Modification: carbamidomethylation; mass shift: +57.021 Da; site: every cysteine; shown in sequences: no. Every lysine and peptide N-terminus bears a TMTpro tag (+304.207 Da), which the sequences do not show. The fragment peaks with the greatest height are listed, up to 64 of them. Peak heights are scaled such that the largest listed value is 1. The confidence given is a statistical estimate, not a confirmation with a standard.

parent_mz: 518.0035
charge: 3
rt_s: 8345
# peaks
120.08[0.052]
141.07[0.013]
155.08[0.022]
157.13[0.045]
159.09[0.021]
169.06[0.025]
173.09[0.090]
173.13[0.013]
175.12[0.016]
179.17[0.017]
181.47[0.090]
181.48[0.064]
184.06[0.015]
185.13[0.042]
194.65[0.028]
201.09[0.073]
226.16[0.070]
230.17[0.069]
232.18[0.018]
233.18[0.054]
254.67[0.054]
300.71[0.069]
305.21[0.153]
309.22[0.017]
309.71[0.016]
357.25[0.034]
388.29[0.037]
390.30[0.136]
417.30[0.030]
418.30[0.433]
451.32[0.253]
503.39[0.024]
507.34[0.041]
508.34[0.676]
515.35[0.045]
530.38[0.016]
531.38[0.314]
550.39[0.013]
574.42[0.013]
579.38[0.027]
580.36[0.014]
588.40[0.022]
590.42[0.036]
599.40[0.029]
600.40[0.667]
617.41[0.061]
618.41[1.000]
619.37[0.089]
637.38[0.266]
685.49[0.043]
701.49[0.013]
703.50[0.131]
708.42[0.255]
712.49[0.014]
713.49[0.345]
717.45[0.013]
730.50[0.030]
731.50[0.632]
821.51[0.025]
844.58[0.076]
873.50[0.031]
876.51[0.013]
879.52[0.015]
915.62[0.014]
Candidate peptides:
1. IISIIAEGK (99%)
Molecular formula: C59[13C]14H128N12[15N]4O19 | Calculated mass: 1550.9893 Da | Explained intensity: 83% | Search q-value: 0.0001 | Precursor neutral mass: 1550.989 Da
Annotation:
* 157.13 = int IA-CO
* 173.09 = int AE-CO
* 185.13 = int IA
* 201.09 = int AE
* 226.16 = y1++
* 254.67 = y2++
* 305.21 = tag ion
* 390.30 = a1+
* 418.30 = b1+
* 451.32 = y1+
* 503.39 = a2+
* 508.34 = y2+
* 531.38 = b2+
* 590.42 = a3+
* 600.40 = b3-H2O+
* 618.41 = b3+
* 619.37 = y3-H2O+
* 637.38 = y3+
* 703.50 = a4+
* 708.42 = y4+
* 713.49 = b4-H2O+
* 731.50 = b4+
* 821.51 = y5+
* 844.58 = b5+
* 915.62 = b6+

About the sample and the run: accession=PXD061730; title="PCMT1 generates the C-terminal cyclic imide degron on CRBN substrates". Species in the dataset: Homo sapiens and Mus musculus. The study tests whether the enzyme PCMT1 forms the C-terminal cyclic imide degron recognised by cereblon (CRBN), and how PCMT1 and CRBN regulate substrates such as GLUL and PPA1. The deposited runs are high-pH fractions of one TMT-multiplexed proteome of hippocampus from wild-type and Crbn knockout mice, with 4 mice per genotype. Recorded for this sample: run type: fraction series; material: hippocampus; tmt channels: wild type and Crbn knockout mice (4 each); fraction: 7. Protease used: trypsin. Acquisition: HCD on Orbitrap Eclipse.